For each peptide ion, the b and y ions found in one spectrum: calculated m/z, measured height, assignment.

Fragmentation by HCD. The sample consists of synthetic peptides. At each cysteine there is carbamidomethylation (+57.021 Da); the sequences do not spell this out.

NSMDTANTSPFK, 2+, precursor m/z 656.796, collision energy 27
147.113:11% (y1)
202.082:90% (b2)
294.181:7% (y2)
333.123:37% (b3)
391.234:62% (y3)
433.224:1% (y8^2+)
448.150:15% (b4)
478.266:28% (y4)
490.738:2% (y9^2+)
549.197:6% (b5)
556.258:9% (y10^2+)
579.314:15% (y5)
599.774:4% (y11^2+)
620.234:3% (b6)
693.357:34% (y6)
734.277:1% (b7)
764.394:38% (y7)
835.325:2% (b8)
865.441:48% (y8)
922.357:1% (b9)
980.468:100% (y9)
1111.509:58% (y10)
1198.541:6% (y11)

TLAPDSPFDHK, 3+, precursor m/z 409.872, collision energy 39
147.113:26% (y1)
215.139:68% (b2)
284.172:100% (y2)
286.176:16% (b3)
322.164:6% (y5^2+)
399.199:24% (y3)
471.719:12% (y8^2+)
546.267:20% (y4)
643.320:48% (y5)
730.352:36% (y6)
845.379:32% (y7)
942.432:7% (y8)

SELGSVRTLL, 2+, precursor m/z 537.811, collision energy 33
132.102:5% (y1)
217.082:61% (b2)
245.186:1% (y2)
330.166:3% (b3)
387.187:1% (b4)
415.722:1% (b8^2+)
429.774:1% (y8^2+)
502.335:6% (y4)
601.403:8% (y5)
688.435:19% (y6)
729.389:2% (b7)
745.457:100% (y7)
830.437:5% (b8)
858.541:71% (y8)
943.521:3% (b9)
987.583:1% (y9)

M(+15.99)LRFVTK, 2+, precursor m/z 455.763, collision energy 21
147.113:64% (y1)
248.160:52% (y2)
261.127:2% (b2)
332.186:4% (b5^2+)
347.229:2% (y3)
382.710:18% (b6^2+)
417.228:6% (b3)
494.297:4% (y4)
564.296:7% (b4)
650.398:7% (y5)
663.365:75% (b5)
764.412:100% (b6)

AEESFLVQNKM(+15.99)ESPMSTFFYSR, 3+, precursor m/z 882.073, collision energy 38
175.119:48% (y1)
201.087:100% (b2)
262.151:20% (y2)
330.130:23% (b3)
417.162:16% (b4)
425.214:22% (y3)
572.283:37% (y4)
719.351:33% (y5)
820.399:28% (y6)
907.431:63% (y7)
1038.471:17% (y8)
1135.524:91% (y9)
1222.556:37% (y10)
1222.567:37% (y20^2+)

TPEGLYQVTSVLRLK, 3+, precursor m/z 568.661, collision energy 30
147.113:7% (y1)
199.108:24% (b2)
260.197:5% (y2)
265.195:1% (y4^2+)
314.729:4% (y5^2+)
328.150:6% (b3)
358.245:15% (y6^2+)
385.172:3% (b4)
408.769:38% (y7^2+)
416.298:8% (y3)
458.303:10% (y8^2+)
498.256:22% (b5)
522.332:6% (y9^2+)
529.382:37% (y4)
603.864:19% (y10^2+)
628.450:28% (y5)
661.319:24% (b6)
688.917:44% (y12^2+)
715.482:83% (y6)
722.893:3% (b13^2+)
753.438:52% (y13^2+)
779.435:2% (b14^2+)
789.378:38% (b7)
801.964:24% (y14^2+)
816.530:100% (y7)
888.446:14% (b8)
915.599:27% (y8)
1043.657:5% (y9)
1206.720:2% (y10)